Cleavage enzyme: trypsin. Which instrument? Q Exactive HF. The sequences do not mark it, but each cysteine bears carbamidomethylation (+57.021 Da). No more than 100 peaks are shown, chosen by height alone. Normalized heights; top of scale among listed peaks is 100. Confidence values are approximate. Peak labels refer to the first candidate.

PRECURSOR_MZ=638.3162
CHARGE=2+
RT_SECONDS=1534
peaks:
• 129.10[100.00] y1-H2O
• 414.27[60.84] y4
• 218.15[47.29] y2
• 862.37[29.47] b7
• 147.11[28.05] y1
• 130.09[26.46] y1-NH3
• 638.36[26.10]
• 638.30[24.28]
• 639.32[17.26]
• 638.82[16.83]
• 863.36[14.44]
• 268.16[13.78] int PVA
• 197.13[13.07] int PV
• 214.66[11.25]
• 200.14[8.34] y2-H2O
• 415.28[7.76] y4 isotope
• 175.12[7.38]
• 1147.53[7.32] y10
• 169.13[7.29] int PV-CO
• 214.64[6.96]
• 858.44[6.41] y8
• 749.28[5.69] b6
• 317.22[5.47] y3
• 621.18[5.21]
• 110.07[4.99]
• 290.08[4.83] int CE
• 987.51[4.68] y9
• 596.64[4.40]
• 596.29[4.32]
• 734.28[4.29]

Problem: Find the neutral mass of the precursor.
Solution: 1274.618 Da. Working: subtract the proton mass 1.00728 from the m/z, then multiply by 2.

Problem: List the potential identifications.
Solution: {"KCESDEIPVAK": "99%"}

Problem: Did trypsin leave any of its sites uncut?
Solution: 1, C-terminal to K1.

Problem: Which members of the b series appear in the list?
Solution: b6 and b7.

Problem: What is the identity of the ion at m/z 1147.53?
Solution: That's y10 at m/z 1147.53, in other words the last 10 residues (CESDEIPVAK), charge 1+.

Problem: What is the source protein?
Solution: Uncharacterized protein (DPMN_045321, A0A9D4HZT8), residues 26 to 36.